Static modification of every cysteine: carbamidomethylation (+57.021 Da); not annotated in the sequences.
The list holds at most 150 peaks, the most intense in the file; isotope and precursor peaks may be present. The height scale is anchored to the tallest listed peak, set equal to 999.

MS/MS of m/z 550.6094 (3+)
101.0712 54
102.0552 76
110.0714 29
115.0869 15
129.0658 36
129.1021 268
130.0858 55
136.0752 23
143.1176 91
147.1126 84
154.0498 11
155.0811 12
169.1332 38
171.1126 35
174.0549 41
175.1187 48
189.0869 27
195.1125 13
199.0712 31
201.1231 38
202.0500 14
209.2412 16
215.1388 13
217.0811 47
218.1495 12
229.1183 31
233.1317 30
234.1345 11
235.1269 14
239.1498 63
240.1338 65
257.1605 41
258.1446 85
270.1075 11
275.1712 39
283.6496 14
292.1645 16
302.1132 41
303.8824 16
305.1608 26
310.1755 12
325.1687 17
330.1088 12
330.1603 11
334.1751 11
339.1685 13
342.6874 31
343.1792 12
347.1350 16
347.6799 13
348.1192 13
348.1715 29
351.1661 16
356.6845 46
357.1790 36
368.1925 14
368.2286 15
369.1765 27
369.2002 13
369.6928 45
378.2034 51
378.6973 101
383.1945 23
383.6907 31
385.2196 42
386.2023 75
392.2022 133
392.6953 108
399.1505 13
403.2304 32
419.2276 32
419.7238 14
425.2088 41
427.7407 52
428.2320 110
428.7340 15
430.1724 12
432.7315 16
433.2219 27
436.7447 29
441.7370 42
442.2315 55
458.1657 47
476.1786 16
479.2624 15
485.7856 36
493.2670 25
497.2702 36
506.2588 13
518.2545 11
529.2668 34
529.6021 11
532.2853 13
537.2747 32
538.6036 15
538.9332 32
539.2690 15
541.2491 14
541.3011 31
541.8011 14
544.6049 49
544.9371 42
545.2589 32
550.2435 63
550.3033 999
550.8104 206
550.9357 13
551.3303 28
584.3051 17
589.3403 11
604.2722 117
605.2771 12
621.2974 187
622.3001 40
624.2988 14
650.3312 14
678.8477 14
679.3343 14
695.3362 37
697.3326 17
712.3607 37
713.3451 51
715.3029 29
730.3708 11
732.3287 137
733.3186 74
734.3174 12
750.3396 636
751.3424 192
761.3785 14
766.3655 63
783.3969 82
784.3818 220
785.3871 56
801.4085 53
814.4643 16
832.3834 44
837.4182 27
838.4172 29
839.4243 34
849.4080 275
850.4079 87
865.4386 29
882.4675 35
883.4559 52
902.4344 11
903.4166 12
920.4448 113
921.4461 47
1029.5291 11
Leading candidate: QKKESEAVEW(diox)QQK
Probability: 90%
Molecular formula: C70H112N20O26
Protein's organism: Homo sapiens
Order taken from the database: K3-E6
What each peak is: 147.1126 y1+, 275.1712 y2+, 403.2304 y3+, 621.2974 y4+, 750.3396 y5+, 849.4080 y6+, 425.2088 y6++, 920.4448 y7+, 697.3326 y11++, 761.3785 y12++, 257.1605 b2+, 730.3708 b6+, 801.4085 b7+, 1029.5291 b9+, 624.2988 b10++, 129.1021 y1-H2O+, 130.0858 y1-NH3+, 258.1446 y2-NH3+, 385.2196 y3-H2O+, 386.2023 y3-NH3+, 604.2722 y4-NH3+, 732.3287 y5-H2O+, 733.3186 y5-NH3+, 832.3834 y6-NH3+, 902.4344 y7-H2O+, 903.4166 y7-NH3+, 239.1498 b2-H2O+, 240.1338 b2-NH3+, 368.2286 b3-NH3+, 497.2702 b4-NH3+, 584.3051 b5-NH3+, 292.1645 b5-H2O++, 712.3607 b6-H2O+, 713.3451 b6-NH3+, 356.6845 b6-H2O++, 357.1790 b6-NH3++, 783.3969 b7-H2O+, 784.3818 b7-NH3+, 392.2022 b7-H2O++, 392.6953 b7-NH3++, 882.4675 b8-H2O+, 883.4559 b8-NH3+, 441.7370 b8-H2O++, 442.2315 b8-NH3++, 506.2588 b9-H2O++, 101.0712 a1+, 544.6049 p-H2O+++, 143.1176 internal AV-CO, 171.1126 internal AV, 189.0869 internal ES-CO, 199.0712 internal ES-H2O, 201.1231 internal VE-CO, 217.0811 internal ES, 229.1183 internal VE, 330.1088 internal EW(diox)-H2O, 347.1350 internal W(diox)Q, 348.1192 internal EW(diox), 458.1657 internal EW(diox)Q-H2O, 476.1786 internal EW(diox)Q, 102.0552 imm(E), 544.9371 p-H2O+++ isotope, 605.2771 y4-NH3+ isotope, 622.3001 y4+ isotope, 734.3174 y5-NH3+ isotope, 751.3424 y5+ isotope, 785.3871 b7-NH3+ isotope, 850.4079 y6+ isotope, 921.4461 y7+ isotope

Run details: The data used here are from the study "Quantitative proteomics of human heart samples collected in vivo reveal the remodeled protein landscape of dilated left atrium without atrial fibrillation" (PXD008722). The biological material was derived from Homo sapiens. Conditions of this sample: material: right atrium biopsy; clinical group: mitral valve regurgitation; fraction: 12. Protease used: trypsin. The peptide ions were fragmented by HCD; the mass spectrometer was Q Exactive.